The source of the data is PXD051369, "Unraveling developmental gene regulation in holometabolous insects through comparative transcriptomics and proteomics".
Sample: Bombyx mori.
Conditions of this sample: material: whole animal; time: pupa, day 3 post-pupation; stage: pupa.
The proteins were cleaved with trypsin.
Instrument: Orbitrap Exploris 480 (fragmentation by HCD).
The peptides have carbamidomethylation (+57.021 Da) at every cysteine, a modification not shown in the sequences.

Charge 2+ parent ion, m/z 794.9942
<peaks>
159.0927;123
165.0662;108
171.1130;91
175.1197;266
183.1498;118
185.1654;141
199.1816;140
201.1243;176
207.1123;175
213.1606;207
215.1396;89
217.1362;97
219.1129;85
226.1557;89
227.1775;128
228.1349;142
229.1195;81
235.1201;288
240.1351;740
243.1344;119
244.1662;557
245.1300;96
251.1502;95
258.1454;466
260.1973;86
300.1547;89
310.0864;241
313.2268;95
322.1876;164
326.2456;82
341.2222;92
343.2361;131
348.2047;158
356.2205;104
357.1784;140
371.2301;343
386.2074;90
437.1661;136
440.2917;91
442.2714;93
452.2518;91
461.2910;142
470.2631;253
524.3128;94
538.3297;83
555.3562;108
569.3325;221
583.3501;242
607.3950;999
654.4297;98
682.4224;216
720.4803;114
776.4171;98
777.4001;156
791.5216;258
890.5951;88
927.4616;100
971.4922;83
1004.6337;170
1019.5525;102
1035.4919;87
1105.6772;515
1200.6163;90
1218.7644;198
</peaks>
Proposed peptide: ASVLITNVAIPHLIK 0.99
Mods: none; Elemental formula: C74H129N19O19; Theoretical neutral mass: 1587.9712 Da; Precursor mass error: +1.7 ppm; Matched intensity: 41%; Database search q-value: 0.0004; Order not fixed by the main ion series: A1-V3, P11-L13, I14-K15
Peak annotations: 260.1973 y2, 607.3950 y5, 720.4803 y6, 791.5216 y7, 890.5951 y8, 1004.6337 y9, 1105.6772 y10, 1218.7644 y11, 258.1454 b3, 371.2301 b4, 240.1351 b3-H2O, 343.2361 a4, 326.2456 VLI internal, 348.2047 IPH internal, 386.2074 TNVA internal, 442.2714 LITN internal, 461.2910 IPHL internal